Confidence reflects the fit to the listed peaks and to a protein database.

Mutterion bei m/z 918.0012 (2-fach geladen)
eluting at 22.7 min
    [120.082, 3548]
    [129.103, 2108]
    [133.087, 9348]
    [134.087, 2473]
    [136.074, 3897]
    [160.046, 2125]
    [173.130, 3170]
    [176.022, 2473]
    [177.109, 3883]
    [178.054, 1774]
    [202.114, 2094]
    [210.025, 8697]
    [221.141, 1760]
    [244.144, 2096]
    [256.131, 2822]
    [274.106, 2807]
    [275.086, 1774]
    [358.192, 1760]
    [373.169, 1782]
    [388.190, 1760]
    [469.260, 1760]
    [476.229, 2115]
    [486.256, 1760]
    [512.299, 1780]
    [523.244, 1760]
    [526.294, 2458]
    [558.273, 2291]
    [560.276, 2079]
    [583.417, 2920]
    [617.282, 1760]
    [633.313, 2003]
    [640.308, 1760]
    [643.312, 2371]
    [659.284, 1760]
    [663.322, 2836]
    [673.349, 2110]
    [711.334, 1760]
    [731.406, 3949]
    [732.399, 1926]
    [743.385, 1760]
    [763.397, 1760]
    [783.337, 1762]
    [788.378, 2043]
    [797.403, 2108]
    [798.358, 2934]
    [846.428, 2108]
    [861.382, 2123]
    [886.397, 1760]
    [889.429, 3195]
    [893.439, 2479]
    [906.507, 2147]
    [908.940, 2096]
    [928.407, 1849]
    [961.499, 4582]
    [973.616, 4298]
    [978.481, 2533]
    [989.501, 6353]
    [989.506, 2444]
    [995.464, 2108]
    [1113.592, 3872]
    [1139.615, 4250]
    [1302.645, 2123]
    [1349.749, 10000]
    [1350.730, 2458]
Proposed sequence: TDGVIPISELANVHIEK, probability 0.90
Modifications: none | Chemical formula: C81H135N21O27 | Calculated mass: 1833.9836 Da | Precursor mass error: +2.3 ppm | Share of listed intensity explained: 15% | Backbone bonds with an ion: 5 of 16 | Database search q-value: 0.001 | Order taken from the database: T1-G3, P6-I7, S8-V13, H14-K17
Fragment assignments: y1-H2O = 129.10 | b3 = 274.11 | b4 = 373.17 | b5 = 486.26 | y4 = 526.29 | y8-NH3 = 906.51 | y10 = 1139.62 | y12 = 1349.75

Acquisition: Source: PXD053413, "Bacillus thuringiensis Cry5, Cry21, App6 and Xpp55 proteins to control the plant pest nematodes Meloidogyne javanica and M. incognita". The sample was sourced from Bacillus thuringiensis. The peptides result from digestion with trypsin. Acquisition was done on TripleTOF 6600.